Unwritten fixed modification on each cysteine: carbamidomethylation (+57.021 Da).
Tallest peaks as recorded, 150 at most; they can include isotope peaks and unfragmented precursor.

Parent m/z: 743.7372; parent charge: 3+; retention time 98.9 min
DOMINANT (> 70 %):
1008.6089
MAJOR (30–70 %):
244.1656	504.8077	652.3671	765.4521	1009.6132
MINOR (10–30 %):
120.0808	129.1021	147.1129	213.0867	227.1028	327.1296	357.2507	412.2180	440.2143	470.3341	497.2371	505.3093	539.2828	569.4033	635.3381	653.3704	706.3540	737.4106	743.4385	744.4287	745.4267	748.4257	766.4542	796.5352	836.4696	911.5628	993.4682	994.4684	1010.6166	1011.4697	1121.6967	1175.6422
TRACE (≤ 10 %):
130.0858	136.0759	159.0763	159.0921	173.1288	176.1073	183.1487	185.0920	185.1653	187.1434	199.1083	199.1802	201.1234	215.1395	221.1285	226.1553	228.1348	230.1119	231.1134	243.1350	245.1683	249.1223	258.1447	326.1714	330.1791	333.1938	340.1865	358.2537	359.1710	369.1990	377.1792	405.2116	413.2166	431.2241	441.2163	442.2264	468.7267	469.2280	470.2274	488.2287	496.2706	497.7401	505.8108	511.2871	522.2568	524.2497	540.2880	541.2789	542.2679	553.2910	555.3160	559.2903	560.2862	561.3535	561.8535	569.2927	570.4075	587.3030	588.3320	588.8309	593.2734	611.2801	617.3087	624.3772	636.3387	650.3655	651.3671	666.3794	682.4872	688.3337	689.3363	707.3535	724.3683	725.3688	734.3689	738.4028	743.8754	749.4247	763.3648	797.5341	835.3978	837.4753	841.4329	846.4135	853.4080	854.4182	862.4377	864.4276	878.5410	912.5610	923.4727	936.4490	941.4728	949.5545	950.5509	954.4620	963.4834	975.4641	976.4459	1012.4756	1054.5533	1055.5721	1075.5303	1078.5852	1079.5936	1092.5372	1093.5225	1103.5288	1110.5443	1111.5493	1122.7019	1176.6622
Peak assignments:
ion	m/z
y1	147.1129
y2	333.1938
y5	650.3655
y6	737.4106
y6 2+	369.1990
y7	836.4696
y8	949.5545
y9	1078.5852
y10	1175.6422
y10 2+	588.3320
b3	258.1447
b4	405.2116
b9	941.4728
b10	1054.5533
y1-H2O	129.1021
y1-NH3	130.0858
b7-H2O 2+	330.1791
b9-H2O	923.4727
b14-NH3 2+	738.4028
immonium F	120.0808
immonium Y	136.0759
immonium W	159.0921
y10 2+ 13C	588.8309
y5 13C	651.3671
y7 13C	837.4753
y8 13C	950.5509
y9 13C	1079.5936
Possible peptides:
- SGIFSGKYTLPEIVSFGLWK (0.99)
Calculated monoisotopic mass: 2228.1881 Da
Explained intensity: 15%
Backbone bonds with an ion: 11 of 19
Protein match: Complement C3 (LOC127354389, A0A8C4HN87)
Location: 190-209
Precursor neutral mass: 2228.190 Da
Residues whose order the peaks leave open: S1-I3, S5-T9, F16-L18

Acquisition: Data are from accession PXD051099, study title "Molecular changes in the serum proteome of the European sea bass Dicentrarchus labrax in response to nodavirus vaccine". This sample is of Dicentrarchus labrax origin. Serum proteins run briefly into SDS-PAGE, excised as a single band, trypsin digested; peptides separated by reverse-phase nanoLC (Vanquish Neo) and analysed label-free on an Orbitrap Exploris 480. Recorded for this sample: material: blood serum. Peptides were generated by digestion with trypsin. Measurements were performed with Orbitrap Exploris 480 as the instrument.